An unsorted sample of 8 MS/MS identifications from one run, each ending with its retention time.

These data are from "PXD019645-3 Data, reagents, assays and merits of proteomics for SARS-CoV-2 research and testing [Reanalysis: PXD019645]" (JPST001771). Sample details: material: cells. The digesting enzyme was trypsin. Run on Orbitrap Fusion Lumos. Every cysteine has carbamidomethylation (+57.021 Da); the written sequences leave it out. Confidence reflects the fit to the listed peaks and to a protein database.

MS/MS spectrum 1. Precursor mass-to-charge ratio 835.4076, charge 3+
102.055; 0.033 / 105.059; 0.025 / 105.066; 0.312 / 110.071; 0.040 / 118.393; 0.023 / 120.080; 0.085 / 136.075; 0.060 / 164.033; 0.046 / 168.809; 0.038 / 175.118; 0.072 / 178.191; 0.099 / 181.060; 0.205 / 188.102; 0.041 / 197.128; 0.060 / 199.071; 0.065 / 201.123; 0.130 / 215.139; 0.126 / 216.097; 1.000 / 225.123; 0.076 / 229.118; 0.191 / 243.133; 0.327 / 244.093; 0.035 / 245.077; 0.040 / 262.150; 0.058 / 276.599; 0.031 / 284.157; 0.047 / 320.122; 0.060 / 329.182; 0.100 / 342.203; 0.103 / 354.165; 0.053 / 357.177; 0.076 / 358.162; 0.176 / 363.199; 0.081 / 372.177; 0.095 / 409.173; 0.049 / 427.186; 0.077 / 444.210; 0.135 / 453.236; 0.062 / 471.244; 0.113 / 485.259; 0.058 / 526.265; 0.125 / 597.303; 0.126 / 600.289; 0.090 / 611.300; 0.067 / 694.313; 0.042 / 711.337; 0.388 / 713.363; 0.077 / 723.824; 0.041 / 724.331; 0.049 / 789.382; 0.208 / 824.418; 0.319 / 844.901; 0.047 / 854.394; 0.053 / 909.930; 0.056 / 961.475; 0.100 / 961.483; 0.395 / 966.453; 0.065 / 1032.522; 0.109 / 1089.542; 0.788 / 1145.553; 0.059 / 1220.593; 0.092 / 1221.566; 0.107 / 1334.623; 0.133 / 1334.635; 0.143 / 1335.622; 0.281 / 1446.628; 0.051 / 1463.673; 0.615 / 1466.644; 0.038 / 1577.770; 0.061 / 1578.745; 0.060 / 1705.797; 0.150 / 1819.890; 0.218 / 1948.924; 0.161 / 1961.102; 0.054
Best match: SQLDLELEIENMGAHLNAYTSR [very high]
Explained peaks: 175.118 (y1) | 262.150 (y2) | 363.199 (y3) | 526.265 (y4) | 597.303 (y5) | 711.337 (y6) | 824.418 (y7) | 961.483 (y8) | 1032.522 (y9) | 1089.542 (y10) | 1220.593 (y11) | 1334.623 (y12) | 1463.673 (y13) | 1705.797 (y15) | 909.930 (y16^2+) | 216.097 (b2) | 329.182 (b3) | 444.210 (b4) | 694.313 (y6-17) | 1446.628 (y13-17) | 723.824 (y13-17^2+) | 844.901 (y15-17^2+) | 199.071 (b2-17) | 427.186 (b4-17) | 188.102 (a2) | 201.123 (int. LD-28) | 215.139 (int. LE-28) | 225.123 (int. LE-18) | 229.118 (int. LD) | 243.133 (int. LE) | 244.093 (int. EN) | 342.203 (int. LDL) | 354.165 (int. ELE-18) | 357.177 (int. QLD) | 358.162 (int. DLE) | 372.177 (int. ELE) | 471.244 (int. LDLE) | 485.259 (int. LELE) | 102.055 (immonium E) | 110.071 (immonium H) | 136.075 (immonium Y) | 724.331 (y13-17^2+ isotope)
Elution time: 15.1 minutes

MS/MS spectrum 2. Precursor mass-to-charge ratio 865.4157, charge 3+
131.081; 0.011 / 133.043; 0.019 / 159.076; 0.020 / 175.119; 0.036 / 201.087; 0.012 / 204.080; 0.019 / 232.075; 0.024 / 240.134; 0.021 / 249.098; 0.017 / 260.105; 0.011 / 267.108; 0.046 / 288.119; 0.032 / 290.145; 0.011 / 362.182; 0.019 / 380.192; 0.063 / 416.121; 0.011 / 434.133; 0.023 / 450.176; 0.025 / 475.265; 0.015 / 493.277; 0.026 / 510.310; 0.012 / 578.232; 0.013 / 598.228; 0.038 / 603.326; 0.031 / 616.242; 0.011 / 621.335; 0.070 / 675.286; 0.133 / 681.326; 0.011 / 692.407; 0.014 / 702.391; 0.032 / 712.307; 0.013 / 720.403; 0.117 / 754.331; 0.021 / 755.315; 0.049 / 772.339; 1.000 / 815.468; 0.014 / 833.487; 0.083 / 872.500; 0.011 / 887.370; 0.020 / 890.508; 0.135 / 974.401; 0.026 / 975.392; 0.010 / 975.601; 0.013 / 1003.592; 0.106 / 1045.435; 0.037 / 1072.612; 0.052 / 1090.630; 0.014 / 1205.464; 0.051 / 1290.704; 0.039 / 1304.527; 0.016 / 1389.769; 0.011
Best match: EHILQVLGISAEVCASDPPQCDR [very high]
Explained peaks: 175.119 (y1) | 290.145 (y2) | 450.176 (y3) | 578.232 (y4) | 675.286 (y5) | 772.339 (y6) | 887.370 (y7) | 974.401 (y8) | 1045.435 (y9) | 1205.464 (y10) | 1304.527 (y11) | 267.108 (b2) | 380.192 (b3) | 493.277 (b4) | 621.335 (b5) | 720.403 (b6) | 833.487 (b7) | 890.508 (b8) | 1003.592 (b9) | 1090.630 (b10) | 1290.704 (b12) | 1389.769 (b13) | 754.331 (y6-18) | 755.315 (y6-17) | 249.098 (b2-18) | 362.182 (b3-18) | 475.265 (b4-18) | 603.326 (b5-18) | 702.391 (b6-18) | 815.468 (b7-18) | 872.500 (b8-18) | 1072.612 (b10-18) | 692.407 (a6) | 975.601 (a9) | 131.081 (int. SA-28) | 159.076 (int. SA) | 201.087 (int. AE) | 204.080 (int. CA-28) | 232.075 (int. CA) | 260.105 (int. VC) | 288.119 (int. SAE) | 434.133 (int. CASD) | 598.228 (int. PPQCD) | 133.043 (immonium C(cam))
Elution time: 12.9 minutes

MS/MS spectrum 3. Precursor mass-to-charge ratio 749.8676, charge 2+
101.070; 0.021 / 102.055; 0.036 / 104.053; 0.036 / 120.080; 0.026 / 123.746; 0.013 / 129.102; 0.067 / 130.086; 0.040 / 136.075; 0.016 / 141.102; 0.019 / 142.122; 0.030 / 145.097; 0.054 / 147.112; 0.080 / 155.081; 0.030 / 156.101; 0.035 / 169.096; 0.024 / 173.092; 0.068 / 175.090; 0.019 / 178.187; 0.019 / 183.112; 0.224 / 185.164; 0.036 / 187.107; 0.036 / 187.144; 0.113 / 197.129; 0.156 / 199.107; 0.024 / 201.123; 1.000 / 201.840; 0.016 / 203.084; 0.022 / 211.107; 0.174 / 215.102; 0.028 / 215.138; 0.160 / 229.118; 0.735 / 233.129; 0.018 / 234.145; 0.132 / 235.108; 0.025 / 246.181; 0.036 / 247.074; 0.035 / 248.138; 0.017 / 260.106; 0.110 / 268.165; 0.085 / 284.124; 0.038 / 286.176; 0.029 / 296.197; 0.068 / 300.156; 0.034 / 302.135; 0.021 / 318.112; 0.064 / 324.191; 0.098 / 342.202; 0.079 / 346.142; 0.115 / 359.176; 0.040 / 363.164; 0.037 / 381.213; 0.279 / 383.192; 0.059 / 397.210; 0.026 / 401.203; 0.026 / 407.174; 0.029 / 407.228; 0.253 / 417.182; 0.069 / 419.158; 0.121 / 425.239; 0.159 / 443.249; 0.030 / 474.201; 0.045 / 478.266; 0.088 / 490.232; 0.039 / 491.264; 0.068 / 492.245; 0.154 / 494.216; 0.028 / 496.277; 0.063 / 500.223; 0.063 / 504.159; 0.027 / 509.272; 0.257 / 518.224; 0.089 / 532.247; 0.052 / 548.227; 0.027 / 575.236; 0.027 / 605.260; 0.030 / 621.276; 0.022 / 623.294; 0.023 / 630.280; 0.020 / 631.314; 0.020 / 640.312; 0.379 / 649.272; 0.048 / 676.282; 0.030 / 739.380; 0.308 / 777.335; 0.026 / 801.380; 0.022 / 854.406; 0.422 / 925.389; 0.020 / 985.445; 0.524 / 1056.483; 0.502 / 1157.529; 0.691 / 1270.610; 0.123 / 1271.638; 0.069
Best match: EVITAMDVMQFSK [very high]
Explained peaks: 147.112 (y1) | 234.145 (y2) | 381.213 (y3) | 509.272 (y4) | 640.312 (y5) | 739.380 (y6) | 854.406 (y7) | 985.445 (y8) | 1056.483 (y9) | 1157.529 (y10) | 1270.610 (y11) | 229.118 (b2) | 342.202 (b3) | 443.249 (b4) | 129.102 (y1-18) | 130.086 (y1-17) | 491.264 (y4-18) | 492.245 (y4-17) | 211.107 (b2-18) | 324.191 (b3-18) | 425.239 (b4-18) | 496.277 (b5-18) | 102.055 (a1) | 201.123 (a2) | 145.097 (int. TA-28) | 155.081 (int. TA-18) | 173.092 (int. TA) | 175.090 (int. AM-28) | 187.107 (int. DV-28) | 187.144 (int. IT-28) | 197.129 (int. IT-18) | 203.084 (int. AM) | 215.102 (int. DV) | 215.138 (int. IT) | 235.108 (int. FS) | 247.074 (int. MD) | 260.106 (int. MQ) | 268.165 (int. ITA-18) | 286.176 (int. ITA) | 318.112 (int. AMD) | 346.142 (int. MDV) | 359.176 (int. VMQ) | 363.164 (int. QFS) | 407.174 (int. MQF) | 417.182 (int. AMDV) | 419.158 (int. TAMD) | 474.201 (int. DVMQ) | 101.070 (immonium Q) | 104.053 (immonium M) | 120.080 (immonium F)
Elution time: 13.6 minutes

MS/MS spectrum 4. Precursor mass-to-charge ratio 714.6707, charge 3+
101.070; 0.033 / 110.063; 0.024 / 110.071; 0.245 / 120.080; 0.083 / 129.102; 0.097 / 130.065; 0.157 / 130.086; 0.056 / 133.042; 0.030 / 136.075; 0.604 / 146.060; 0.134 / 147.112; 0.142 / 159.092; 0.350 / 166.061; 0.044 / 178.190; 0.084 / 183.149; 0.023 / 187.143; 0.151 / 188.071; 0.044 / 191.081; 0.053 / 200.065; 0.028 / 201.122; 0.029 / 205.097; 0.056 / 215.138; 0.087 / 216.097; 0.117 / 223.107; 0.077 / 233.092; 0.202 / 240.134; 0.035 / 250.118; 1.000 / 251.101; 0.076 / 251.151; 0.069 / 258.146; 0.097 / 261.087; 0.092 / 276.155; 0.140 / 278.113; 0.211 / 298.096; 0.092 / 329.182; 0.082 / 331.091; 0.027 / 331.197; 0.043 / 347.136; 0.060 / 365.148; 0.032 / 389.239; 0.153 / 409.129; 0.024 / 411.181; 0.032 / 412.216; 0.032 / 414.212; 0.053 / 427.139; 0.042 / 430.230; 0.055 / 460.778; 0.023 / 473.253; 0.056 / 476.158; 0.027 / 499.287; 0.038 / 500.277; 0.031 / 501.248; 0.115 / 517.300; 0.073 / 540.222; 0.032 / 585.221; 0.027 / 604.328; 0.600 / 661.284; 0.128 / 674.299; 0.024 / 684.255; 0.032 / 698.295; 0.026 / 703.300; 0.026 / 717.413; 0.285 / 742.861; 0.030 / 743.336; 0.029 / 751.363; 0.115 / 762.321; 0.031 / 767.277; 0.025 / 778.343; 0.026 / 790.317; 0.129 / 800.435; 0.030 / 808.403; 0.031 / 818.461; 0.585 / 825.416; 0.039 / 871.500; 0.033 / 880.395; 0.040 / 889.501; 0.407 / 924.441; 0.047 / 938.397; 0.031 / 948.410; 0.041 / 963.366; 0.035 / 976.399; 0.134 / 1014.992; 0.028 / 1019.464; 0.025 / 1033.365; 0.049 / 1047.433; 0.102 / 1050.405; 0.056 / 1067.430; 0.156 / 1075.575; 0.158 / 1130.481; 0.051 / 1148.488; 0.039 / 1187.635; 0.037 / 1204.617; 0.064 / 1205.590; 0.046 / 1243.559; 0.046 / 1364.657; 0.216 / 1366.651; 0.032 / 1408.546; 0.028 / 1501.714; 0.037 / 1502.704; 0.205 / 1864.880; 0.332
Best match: NYSYLHCEWATISQLEK [very high]
Explained peaks: 147.112 (y1) | 276.155 (y2) | 389.239 (y3) | 517.300 (y4) | 604.328 (y5) | 717.413 (y6) | 818.461 (y7) | 889.501 (y8) | 1075.575 (y9) | 1204.617 (y10) | 1364.657 (y11) | 1501.714 (y12) | 751.363 (y12^2+) | 1864.880 (y15) | 278.113 (b2) | 365.148 (b3) | 778.343 (b6) | 938.397 (b7) | 1067.430 (b8) | 129.102 (y1-18) | 130.086 (y1-17) | 258.146 (y2-18) | 499.287 (y4-18) | 500.277 (y4-17) | 871.500 (y8-18) | 924.441 (y15-17^2+) | 261.087 (b2-17) | 347.136 (b3-18) | 1050.405 (b8-17) | 1408.546 (b11-17) | 250.118 (a2) | 187.143 (int. TI-28) | 201.122 (int. IS) | 215.138 (int. TI) | 216.097 (int. SQ) | 223.107 (int. YS-28) | 233.092 (int. YS-18) | 251.101 (int. YS) | 251.151 (int. LH) | 298.096 (int. HC) | 329.182 (int. ISQ) | 409.129 (int. HCE-18) | 411.181 (int. LHC) | 414.212 (int. YLH) | 427.139 (int. HCE) | 430.230 (int. TISQ) | 476.158 (int. CEW) | 501.248 (int. SYLH) | 540.222 (int. LHCE) | 101.070 (immonium Q) | 110.071 (immonium H) | 133.042 (immonium C(cam)) | 136.075 (immonium Y) | 159.092 (immonium W)
Elution time: 11.8 minutes

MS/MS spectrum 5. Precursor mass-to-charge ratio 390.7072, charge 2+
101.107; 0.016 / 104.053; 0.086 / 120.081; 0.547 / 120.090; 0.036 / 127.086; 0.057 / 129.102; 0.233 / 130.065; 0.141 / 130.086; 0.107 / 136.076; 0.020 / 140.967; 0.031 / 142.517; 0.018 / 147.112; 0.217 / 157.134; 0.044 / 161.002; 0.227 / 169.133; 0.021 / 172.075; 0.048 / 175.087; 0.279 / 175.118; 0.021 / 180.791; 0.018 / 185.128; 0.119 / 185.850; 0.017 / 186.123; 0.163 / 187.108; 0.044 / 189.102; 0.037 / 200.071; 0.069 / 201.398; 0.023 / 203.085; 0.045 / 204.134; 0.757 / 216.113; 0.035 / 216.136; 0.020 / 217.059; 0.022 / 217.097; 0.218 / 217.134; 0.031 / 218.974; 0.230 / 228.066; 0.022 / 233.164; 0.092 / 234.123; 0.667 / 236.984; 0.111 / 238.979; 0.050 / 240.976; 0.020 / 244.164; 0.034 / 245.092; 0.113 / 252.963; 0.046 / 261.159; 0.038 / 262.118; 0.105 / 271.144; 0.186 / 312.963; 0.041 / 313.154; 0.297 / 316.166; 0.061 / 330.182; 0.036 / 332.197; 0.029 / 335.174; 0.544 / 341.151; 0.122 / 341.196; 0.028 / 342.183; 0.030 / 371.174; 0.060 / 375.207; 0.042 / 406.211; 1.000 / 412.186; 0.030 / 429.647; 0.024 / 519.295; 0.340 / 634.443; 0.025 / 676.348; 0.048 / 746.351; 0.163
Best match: NFIAMGK [very high]
Explained peaks: 147.112 (y1) | 204.134 (y2) | 335.174 (y3) | 406.211 (y4) | 519.295 (y5) | 262.118 (b2) | 129.102 (y1-18) | 130.086 (y1-17) | 186.123 (y2-18) | 187.108 (y2-17) | 245.092 (b2-17) | 234.123 (a2) | 157.134 (int. IA-28) | 185.128 (int. IA) | 203.085 (int. AM) | 233.164 (int. FI-28) | 261.159 (int. FI) | 316.166 (int. IAM) | 332.197 (int. FIA) | 101.107 (immonium K) | 104.053 (immonium M) | 120.081 (immonium F)
Elution time: 7.0 minutes

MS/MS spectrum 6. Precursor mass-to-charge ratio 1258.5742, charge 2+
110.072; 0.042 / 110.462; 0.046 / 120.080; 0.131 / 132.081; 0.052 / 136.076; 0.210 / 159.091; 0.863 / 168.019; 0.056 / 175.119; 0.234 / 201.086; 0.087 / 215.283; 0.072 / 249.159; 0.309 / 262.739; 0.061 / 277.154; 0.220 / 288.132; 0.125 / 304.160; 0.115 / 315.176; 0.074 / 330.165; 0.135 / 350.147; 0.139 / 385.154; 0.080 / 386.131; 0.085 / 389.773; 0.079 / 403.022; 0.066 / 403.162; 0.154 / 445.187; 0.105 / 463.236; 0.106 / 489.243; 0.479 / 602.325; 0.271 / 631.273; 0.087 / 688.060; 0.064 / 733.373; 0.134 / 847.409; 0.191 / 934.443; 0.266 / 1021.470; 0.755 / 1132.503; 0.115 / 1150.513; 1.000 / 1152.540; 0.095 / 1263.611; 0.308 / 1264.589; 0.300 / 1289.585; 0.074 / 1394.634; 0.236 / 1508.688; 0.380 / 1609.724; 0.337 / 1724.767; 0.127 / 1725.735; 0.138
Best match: LYWTDLDTNMIESSNMLGQER [very high]
Explained peaks: 175.119 (y1) | 304.160 (y2) | 489.243 (y4) | 602.325 (y5) | 733.373 (y6) | 847.409 (y7) | 934.443 (y8) | 1021.470 (y9) | 1150.513 (y10) | 1263.611 (y11) | 1394.634 (y12) | 1508.688 (y13) | 1609.724 (y14) | 1724.767 (y15) | 277.154 (b2) | 463.236 (b3) | 1132.503 (y10-18) | 249.159 (a2) | 288.132 (int. WT) | 330.165 (int. TDL) | 350.147 (int. YW) | 385.154 (int. WTD-18) | 403.162 (int. WTD) | 136.076 (immonium Y) | 159.091 (immonium W)
Elution time: 15.8 minutes

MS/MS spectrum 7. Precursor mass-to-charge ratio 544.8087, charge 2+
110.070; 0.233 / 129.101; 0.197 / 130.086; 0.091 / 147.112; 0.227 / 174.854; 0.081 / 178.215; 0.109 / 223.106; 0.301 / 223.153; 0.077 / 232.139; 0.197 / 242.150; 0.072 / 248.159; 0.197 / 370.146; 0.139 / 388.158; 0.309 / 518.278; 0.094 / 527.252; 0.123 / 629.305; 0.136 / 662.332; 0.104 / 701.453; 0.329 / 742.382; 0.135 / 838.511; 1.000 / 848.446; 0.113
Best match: SYHLQIVTK [very high]
Explained peaks: 147.112 (y1) | 248.159 (y2) | 701.453 (y6) | 838.511 (y7) | 388.158 (b3) | 629.305 (b5) | 742.382 (b6) | 129.101 (y1-18) | 130.086 (y1-17) | 370.146 (b3-18) | 223.106 (a2) | 242.150 (int. LQ) | 110.070 (immonium H)
Elution time: 6.5 minutes

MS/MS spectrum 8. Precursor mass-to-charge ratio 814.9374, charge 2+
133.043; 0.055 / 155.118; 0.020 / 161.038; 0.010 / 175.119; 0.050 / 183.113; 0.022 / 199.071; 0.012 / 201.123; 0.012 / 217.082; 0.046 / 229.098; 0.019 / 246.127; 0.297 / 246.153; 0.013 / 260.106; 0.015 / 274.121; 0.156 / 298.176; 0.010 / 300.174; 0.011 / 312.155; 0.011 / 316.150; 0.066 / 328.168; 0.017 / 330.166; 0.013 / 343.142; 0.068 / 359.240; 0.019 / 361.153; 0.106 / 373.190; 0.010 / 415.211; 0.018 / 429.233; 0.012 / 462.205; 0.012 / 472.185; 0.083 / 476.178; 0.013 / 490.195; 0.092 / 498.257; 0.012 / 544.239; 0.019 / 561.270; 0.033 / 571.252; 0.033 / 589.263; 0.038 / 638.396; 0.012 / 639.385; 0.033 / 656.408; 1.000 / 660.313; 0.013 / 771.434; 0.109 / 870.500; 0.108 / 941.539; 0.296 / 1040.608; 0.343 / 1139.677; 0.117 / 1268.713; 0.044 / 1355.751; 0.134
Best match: CLSEVVAVDPSILAR [very high]
Explained peaks: 175.119 (y1) | 246.153 (y2) | 359.240 (y3) | 656.408 (y6) | 771.434 (y7) | 870.500 (y8) | 941.539 (y9) | 1040.608 (y10) | 1139.677 (y11) | 1268.713 (y12) | 1355.751 (y13) | 274.121 (b2) | 361.153 (b3) | 490.195 (b4) | 589.263 (b5) | 638.396 (y6-18) | 639.385 (y6-17) | 343.142 (b3-18) | 472.185 (b4-18) | 571.252 (b5-18) | 133.043 (a1) | 246.127 (a2) | 561.270 (a5) | 183.113 (int. LS-18) | 199.071 (int. SE-18) | 201.123 (int. LS) | 217.082 (int. SE) | 298.176 (int. PSI) | 312.155 (int. VDP) | 316.150 (int. SEV) | 330.166 (int. LSE) | 429.233 (int. LSEV)
Elution time: 13.9 minutes